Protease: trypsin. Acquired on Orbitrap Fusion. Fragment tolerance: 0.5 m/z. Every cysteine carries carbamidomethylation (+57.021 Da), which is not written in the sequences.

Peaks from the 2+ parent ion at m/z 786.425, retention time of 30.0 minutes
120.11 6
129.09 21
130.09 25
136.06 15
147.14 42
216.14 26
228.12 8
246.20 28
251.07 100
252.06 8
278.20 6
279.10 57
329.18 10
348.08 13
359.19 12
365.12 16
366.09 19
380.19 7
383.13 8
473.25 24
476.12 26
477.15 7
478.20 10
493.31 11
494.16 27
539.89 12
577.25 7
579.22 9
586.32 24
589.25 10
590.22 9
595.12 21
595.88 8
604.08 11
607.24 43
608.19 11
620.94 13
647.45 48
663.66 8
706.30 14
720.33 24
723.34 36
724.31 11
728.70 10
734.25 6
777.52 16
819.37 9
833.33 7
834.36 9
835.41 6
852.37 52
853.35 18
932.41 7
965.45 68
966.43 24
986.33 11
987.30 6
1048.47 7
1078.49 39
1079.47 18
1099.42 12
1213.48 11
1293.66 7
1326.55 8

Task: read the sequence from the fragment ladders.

The precursor has m/z 786.425 and charge 2+, which gives a neutral mass of 1570.835 Da.

For the y series, read from the C-terminus and start from water plus a proton (19.018):
y1 147.14: +128.12 = K/Q
y2 246.20: +99.06 = V
y3 359.19: +112.99 = L/I
y4 473.25: +114.06 = N
y5 586.32: +113.07 = L/I
y6 723.34: +137.02 = H
y7 852.37: +129.03 = E
y8 965.45: +113.08 = L/I
y9 1078.49: +113.04 = L/I
y11 1293.66: +215.17 = a gap (could be K/Q + S, or N + T, in either order)
Difference between MH+ and the last y ion: 278.18 = a gap (could be D + Y, or F + M, or M + M(+15.99), in either order)

Reading from the N-terminal end, the b series starts at a proton (1.007):
b2 279.10: +278.09 = a gap (could be D + Y, or F + M, or M + M(+15.99), in either order)
b3 366.09: +86.99 = S
b4 494.16: +128.07 = K/Q
b5 607.24: +113.08 = L/I
b6 720.33: +113.09 = L/I
b8 986.33: +266.00 = a gap (could be E + H, in either order)
b9 1099.42: +113.09 = L/I
b10 1213.48: +114.06 = N
b11 1326.55: +113.07 = L/I
From the final b ion to the full peptide (MH+, water subtracted): 227.28 = a gap (could be A + R, or K/Q + V, or L/I + N, in either order)

Result: (278.09 Da)S(K/Q)LLEHLNLV(K/Q), incomplete where a mass is shown. L stands for leucine or isoleucine, which have the same mass.

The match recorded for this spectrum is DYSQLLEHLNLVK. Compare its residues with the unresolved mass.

DY weighs 278.090, for the gap of 278.09.
The whole peptide comes to 1570.836 Da, against 1570.835 measured.

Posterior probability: 99%
Peaks accounted for: y1-H2O = 129.09, y1-NH3 = 130.09, Imm-Y = 136.06, y1 = 147.14, y2-H2O = 228.12, y2 = 246.20, a2 = 251.07, b2 = 279.10, b3-H2O = 348.08, y3 = 359.19, b3 = 366.09, y4 = 473.25, b4-H2O = 476.12, b4 = 494.16, y9++ = 539.89, a5 = 579.22, y5 = 586.32, b5-H2O = 589.25, y10++ = 604.08, b5 = 607.24, b5 iso1 = 608.19, y11++ = 647.45, b6 = 720.33, y6 = 723.34, y6 iso1 = 724.31, parent-H2O++ = 777.52, y7 = 852.37, y7 iso1 = 853.35, y8 = 965.45, y8 iso1 = 966.43, b8 = 986.33, b8 iso1 = 987.30, y9 = 1078.49, y9 iso1 = 1079.47, b9 = 1099.42, b10 = 1213.48, y11 = 1293.66, b11 = 1326.55